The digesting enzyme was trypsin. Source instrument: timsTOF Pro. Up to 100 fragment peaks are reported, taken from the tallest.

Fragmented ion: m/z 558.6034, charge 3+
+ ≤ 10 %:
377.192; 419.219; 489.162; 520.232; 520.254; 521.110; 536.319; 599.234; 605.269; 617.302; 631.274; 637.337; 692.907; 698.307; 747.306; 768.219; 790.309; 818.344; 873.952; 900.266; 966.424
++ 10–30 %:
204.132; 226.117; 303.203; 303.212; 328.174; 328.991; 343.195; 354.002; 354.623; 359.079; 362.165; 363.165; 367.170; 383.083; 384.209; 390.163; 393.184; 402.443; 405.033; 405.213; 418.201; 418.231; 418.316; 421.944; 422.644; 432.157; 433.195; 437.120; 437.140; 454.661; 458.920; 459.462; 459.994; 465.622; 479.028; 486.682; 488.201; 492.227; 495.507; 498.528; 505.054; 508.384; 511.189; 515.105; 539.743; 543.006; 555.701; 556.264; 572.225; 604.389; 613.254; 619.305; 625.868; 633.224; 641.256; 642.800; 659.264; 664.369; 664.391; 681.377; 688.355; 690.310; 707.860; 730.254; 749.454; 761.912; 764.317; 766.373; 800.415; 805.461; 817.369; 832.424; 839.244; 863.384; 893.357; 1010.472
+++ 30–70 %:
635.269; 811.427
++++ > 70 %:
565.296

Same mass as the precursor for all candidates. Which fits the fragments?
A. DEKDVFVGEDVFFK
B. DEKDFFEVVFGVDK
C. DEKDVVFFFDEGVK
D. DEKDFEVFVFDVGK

The answer is DEKDFEVFVFDVGK, option D. b and y ions matched: 2 for A, 5 for B, 2 for C and 10 for D.

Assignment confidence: 99%
Ions assigned: y2 = 204.13, y3 = 303.20, y4 = 418.23, b4 = 488.20, y5 = 565.30, b5 = 635.27, y11-NH3++ = 642.80, y6 = 664.37, b6 = 764.32, y7 = 811.43, b7 = 863.38